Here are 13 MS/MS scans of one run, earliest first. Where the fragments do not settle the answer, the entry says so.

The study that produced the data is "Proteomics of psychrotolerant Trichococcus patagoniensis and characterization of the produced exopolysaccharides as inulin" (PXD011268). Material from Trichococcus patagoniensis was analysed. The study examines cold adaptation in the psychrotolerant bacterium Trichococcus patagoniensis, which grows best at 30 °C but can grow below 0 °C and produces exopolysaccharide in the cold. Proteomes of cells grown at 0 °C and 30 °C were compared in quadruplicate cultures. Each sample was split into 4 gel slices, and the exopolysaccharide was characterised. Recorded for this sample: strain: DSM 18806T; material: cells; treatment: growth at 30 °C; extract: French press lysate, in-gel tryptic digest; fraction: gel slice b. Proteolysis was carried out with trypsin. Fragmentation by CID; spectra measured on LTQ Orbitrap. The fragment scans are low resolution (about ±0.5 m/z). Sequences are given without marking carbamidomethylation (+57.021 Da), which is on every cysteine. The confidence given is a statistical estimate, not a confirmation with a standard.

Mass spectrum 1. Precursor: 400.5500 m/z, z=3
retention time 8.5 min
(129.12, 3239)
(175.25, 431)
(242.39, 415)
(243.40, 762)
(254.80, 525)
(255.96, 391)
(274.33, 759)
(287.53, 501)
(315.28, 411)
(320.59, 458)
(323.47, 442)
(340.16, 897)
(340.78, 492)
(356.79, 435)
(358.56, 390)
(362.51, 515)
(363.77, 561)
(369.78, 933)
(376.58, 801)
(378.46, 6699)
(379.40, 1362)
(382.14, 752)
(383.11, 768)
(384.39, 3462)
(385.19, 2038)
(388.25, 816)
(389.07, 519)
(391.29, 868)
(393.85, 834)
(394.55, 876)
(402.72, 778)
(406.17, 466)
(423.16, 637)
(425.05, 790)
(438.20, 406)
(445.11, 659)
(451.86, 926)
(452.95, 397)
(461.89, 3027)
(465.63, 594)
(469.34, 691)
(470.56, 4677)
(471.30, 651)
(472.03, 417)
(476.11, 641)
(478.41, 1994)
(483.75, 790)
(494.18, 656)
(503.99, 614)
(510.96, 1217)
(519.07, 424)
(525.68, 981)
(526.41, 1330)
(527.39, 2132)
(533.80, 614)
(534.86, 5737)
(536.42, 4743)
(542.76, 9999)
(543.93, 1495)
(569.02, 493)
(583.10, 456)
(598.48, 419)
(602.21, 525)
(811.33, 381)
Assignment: no peptide assigned

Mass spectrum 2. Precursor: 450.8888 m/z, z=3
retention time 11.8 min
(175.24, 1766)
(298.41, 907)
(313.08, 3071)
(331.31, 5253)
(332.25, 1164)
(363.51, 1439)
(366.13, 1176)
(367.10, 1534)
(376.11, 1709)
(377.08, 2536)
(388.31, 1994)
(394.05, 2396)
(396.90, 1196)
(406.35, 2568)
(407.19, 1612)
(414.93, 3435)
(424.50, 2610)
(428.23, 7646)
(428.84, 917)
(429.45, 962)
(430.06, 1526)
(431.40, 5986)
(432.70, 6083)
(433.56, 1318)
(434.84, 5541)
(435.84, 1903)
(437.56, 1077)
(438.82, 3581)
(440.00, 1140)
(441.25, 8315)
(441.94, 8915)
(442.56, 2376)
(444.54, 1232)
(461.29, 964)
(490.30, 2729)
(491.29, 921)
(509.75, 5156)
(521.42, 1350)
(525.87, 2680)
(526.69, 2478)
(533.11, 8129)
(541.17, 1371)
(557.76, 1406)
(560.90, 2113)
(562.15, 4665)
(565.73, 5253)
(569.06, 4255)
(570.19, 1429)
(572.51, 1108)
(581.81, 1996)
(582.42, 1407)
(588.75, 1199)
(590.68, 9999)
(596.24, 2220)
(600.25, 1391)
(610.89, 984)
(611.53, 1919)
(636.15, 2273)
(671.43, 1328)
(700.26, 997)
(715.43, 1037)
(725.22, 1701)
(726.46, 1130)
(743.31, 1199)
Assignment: unknown

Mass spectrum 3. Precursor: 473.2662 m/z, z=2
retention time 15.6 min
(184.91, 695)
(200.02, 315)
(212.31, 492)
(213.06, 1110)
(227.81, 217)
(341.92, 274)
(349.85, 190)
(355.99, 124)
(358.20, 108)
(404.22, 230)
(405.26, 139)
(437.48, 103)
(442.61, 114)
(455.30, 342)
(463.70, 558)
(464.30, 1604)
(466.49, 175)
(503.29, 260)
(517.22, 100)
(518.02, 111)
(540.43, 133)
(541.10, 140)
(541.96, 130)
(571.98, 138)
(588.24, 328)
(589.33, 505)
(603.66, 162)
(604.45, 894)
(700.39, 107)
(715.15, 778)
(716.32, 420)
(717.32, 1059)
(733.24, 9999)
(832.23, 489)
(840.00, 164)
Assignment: LVETENLK
How sure: 0.85
Molecular formula: C41H72N10O15
Cleavages seen: 4 of 7
Organism: Trichococcus patagoniensis
Annotation:
* 733.24 = y6
* 464.30 = parent-H2O(2+)
* 213.06 = b2
* 604.45 = y5
* 715.15 = y6-H2O
* 184.91 = a2
* 832.23 = y7
* 341.92 = b3
* 503.29 = y4

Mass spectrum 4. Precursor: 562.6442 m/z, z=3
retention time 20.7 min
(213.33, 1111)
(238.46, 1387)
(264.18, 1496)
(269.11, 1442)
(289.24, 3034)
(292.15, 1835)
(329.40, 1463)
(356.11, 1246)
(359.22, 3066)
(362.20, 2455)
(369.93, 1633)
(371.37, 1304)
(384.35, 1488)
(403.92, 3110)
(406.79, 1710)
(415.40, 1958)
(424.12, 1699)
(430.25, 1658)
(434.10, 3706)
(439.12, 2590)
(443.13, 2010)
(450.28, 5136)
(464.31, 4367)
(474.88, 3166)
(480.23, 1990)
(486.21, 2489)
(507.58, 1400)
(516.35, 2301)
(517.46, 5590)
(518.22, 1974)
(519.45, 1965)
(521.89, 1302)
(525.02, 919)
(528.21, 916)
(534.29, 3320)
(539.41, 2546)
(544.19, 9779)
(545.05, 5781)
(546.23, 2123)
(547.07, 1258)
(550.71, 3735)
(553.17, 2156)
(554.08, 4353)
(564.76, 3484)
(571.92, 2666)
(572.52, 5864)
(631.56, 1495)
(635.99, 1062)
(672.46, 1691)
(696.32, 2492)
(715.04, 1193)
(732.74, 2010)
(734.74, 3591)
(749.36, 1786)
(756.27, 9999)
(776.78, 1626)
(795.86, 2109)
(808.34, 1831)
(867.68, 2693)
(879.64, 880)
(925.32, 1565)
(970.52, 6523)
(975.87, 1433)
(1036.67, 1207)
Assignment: unknown

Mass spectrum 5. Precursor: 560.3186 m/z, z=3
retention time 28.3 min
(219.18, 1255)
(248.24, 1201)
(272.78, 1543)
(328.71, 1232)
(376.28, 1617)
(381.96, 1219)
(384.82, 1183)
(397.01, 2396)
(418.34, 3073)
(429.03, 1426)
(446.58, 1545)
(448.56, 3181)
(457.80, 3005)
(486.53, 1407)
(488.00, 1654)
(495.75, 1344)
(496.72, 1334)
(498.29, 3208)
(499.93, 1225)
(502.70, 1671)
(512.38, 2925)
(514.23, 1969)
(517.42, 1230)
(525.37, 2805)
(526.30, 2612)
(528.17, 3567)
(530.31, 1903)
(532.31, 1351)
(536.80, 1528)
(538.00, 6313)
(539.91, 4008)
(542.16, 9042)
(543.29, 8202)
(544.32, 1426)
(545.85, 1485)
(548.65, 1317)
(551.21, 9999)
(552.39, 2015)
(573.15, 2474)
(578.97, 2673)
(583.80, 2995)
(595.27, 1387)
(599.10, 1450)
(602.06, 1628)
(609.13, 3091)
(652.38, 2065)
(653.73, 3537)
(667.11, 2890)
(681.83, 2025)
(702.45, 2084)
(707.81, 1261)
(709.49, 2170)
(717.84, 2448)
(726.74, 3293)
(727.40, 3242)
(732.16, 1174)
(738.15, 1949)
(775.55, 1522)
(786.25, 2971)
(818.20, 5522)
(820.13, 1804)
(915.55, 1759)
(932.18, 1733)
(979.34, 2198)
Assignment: unidentified

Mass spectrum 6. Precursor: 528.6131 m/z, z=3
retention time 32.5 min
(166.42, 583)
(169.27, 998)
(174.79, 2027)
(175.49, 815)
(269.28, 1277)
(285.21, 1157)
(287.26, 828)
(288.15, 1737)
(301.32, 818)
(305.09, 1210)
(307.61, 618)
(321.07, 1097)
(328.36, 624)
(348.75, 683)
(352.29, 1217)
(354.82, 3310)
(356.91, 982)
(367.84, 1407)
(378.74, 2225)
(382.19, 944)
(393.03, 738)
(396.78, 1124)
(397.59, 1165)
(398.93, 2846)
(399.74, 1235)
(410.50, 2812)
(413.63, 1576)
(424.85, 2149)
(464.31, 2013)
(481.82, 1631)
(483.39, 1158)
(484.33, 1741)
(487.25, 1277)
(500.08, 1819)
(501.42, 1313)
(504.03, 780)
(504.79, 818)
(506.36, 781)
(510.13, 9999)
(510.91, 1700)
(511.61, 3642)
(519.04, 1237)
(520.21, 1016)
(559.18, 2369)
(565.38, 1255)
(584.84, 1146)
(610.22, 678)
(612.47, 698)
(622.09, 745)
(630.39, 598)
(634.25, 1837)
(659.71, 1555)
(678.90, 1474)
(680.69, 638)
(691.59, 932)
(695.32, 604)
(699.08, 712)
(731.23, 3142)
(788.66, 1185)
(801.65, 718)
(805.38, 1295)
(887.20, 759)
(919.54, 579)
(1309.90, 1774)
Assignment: no reliable match

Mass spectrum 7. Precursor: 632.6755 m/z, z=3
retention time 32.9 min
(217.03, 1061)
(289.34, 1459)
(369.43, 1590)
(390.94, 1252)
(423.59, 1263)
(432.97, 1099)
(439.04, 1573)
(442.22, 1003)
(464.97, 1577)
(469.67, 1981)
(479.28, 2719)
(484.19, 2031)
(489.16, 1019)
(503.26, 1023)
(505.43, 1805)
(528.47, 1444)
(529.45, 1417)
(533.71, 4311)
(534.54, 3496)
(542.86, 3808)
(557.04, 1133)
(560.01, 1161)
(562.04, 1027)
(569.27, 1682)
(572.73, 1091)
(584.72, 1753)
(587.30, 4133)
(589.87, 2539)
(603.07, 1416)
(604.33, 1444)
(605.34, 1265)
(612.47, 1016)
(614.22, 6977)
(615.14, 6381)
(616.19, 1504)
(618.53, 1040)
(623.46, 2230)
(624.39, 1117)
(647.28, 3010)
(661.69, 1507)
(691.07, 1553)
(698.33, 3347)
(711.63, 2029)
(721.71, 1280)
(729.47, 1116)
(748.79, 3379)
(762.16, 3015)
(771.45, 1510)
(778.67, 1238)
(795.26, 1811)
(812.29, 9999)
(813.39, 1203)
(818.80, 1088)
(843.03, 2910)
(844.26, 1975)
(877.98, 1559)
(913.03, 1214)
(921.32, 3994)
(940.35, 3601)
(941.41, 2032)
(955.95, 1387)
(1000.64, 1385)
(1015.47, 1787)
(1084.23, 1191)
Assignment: LKDTVTNAIQPYLYEK
How sure: 0.35
Annotation:
* 812.29 = y6
* 533.71 = b10-H2O(2+)
* 542.86 = b10(2+)
* 940.35 = y7
* 941.41 = y7 isotope
* 795.26 = y6-NH3
* 439.04 = y3
* 813.39 = y6 isotope
* 557.04 = b5
* 729.47 = b13(2+)

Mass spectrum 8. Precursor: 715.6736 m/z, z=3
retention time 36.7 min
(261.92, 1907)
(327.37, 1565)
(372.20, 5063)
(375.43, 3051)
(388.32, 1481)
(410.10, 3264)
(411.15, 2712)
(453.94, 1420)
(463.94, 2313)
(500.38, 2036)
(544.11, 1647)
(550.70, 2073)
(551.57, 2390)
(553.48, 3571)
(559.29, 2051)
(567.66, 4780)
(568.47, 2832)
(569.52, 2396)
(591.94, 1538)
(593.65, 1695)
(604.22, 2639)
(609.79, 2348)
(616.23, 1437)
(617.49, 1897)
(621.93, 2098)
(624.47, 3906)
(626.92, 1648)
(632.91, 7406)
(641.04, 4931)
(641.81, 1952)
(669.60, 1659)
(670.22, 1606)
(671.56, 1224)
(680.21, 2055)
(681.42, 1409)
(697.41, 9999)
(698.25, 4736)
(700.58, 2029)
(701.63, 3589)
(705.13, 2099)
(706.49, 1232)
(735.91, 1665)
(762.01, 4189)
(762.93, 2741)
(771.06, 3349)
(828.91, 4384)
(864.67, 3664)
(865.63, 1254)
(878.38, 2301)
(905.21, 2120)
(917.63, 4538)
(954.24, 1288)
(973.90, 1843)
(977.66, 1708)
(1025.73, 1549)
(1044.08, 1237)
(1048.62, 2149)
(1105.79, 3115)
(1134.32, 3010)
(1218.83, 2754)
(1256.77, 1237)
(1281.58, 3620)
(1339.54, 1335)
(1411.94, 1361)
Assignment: AQQEDRENYFFIDVQSR
How sure: 0.45
Annotation:
* 641.04 = b10(2+)
* 567.66 = b9(2+)
* 828.91 = b13(2+)
* 864.67 = y7
* 1281.58 = b10
* 771.06 = b12(2+)
* 1134.32 = b9
* 604.22 = y5
* 878.38 = b14(2+)
* 261.92 = y2
* 973.90 = y15(2+)
* 865.63 = y7 isotope

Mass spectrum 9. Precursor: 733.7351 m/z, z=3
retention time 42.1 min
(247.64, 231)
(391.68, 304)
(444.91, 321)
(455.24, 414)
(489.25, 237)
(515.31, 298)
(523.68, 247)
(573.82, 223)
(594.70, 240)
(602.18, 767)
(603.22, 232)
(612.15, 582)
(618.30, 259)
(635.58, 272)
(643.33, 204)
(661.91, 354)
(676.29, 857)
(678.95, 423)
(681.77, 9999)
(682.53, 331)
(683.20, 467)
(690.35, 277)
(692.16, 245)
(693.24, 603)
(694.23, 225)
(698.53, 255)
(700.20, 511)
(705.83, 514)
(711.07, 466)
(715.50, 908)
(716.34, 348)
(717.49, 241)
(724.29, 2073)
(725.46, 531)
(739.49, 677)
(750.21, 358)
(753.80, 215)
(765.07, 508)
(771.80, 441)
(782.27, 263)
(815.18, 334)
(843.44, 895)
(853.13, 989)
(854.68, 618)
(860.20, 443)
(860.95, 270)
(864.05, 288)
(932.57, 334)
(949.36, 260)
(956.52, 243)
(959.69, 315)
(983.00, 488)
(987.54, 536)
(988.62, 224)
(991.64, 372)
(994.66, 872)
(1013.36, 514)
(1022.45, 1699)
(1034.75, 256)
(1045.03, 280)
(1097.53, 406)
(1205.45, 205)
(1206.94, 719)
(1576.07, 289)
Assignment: unidentified

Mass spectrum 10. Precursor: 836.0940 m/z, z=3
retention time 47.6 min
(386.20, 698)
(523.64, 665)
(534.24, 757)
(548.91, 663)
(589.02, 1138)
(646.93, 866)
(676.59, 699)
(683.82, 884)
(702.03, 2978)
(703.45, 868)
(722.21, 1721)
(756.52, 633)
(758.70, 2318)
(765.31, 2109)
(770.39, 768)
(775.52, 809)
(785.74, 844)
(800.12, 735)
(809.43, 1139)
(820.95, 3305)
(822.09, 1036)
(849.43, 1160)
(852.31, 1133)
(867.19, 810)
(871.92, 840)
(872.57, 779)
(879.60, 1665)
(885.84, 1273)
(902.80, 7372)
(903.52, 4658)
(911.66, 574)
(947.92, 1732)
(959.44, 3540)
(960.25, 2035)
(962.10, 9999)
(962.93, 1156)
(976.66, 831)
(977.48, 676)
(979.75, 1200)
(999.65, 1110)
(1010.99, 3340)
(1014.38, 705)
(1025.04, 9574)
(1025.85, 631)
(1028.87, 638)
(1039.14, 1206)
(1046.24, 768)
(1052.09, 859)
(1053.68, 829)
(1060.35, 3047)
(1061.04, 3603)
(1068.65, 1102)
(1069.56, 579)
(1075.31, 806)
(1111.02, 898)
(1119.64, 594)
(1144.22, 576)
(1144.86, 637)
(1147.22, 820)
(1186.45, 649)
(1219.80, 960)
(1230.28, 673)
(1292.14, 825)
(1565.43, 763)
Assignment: GSEIAMIFQDPMTSLNPTQKIGK
How sure: 0.90
Molecular formula: C109H180N28O35S2
Cleavages seen: 8 of 22
Organism: Trichococcus patagoniensis
Annotation:
* 1025.04 = y18(2+)
* 902.80 = y16(2+)
* 1061.04 = y19(2+)
* 959.44 = y17(2+)
* 765.31 = y14(2+)
* 849.43 = b8
* 589.02 = b6
* 1068.65 = y10-NH3
* 683.82 = y18(3+)
* 1075.31 = b10-NH3
* 386.20 = y7(2+)
* 1186.45 = y11
* 756.52 = y14-H2O(2+)
* 1069.56 = y10-NH3 isotope

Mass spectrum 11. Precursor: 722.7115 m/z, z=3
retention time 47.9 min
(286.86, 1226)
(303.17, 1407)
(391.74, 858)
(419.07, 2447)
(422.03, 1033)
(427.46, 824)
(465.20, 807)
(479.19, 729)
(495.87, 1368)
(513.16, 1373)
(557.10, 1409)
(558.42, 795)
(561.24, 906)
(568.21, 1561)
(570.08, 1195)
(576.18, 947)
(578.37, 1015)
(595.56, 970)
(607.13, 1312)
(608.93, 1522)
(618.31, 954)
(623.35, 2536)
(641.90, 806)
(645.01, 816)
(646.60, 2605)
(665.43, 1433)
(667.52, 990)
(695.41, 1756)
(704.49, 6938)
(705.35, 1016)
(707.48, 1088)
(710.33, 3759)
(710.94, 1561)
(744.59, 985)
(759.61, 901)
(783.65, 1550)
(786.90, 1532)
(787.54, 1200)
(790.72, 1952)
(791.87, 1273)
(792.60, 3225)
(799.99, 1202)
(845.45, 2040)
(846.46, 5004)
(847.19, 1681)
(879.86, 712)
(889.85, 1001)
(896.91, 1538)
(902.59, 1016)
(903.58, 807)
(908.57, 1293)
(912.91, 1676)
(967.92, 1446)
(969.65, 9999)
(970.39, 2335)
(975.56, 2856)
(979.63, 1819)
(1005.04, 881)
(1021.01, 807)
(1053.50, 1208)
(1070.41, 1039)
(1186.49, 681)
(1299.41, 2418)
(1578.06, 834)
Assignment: unknown

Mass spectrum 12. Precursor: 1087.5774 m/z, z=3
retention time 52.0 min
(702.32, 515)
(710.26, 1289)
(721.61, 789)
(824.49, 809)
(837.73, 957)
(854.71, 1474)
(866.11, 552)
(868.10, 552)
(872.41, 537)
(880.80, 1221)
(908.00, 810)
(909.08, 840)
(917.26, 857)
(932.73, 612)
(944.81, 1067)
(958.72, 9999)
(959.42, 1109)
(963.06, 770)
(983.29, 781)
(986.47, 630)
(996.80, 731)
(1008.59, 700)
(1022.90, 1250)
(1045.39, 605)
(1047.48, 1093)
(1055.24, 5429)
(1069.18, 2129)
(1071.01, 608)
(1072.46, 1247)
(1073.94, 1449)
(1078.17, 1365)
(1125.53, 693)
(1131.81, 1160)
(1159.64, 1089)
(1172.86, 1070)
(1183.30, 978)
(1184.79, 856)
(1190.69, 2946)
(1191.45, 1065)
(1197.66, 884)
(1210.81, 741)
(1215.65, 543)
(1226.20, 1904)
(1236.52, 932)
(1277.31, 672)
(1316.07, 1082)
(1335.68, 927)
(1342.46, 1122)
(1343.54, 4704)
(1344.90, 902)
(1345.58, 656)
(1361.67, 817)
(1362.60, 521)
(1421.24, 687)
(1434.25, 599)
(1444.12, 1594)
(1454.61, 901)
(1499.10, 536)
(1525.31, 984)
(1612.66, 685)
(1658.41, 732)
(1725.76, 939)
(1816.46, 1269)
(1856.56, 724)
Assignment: unknown

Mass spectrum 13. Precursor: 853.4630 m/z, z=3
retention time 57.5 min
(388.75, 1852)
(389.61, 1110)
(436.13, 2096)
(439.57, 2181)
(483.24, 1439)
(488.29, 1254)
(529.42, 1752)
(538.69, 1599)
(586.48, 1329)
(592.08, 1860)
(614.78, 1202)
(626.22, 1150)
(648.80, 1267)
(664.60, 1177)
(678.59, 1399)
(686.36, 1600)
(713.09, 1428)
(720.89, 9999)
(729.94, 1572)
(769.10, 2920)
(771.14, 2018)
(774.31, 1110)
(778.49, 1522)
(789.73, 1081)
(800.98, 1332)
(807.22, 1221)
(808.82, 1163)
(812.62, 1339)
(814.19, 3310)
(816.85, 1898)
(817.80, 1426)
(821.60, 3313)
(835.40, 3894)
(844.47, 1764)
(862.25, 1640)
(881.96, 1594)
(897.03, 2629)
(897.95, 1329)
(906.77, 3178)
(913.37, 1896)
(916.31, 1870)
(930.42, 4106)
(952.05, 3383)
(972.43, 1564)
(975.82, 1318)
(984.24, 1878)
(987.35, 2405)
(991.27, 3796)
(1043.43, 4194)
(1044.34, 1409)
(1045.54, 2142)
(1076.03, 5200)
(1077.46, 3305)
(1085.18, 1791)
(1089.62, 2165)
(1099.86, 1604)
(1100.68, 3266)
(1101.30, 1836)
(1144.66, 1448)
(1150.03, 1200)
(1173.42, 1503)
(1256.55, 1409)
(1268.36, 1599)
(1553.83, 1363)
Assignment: EM(ox)LQDIAILTGGTVIAEDLGLELK
How sure: 0.90
Molecular formula: C112H192N26O39S
Cleavages seen: 9 of 23
Organism: Trichococcus patagoniensis
Annotation:
* 720.89 = b14-H2O(2+)
* 1043.43 = b9
* 930.42 = b8
* 991.27 = b19-H2O(2+)
* 821.60 = b16(2+)
* 1100.68 = y10
* 906.77 = y18(2+)
* 987.35 = y9
* 913.37 = b8-NH3
* 916.31 = y8
* 1085.18 = y21(2+)
* 729.94 = b14(2+)
* 1144.66 = b10
* 1044.34 = b9 isotope
* 1150.03 = b22(2+)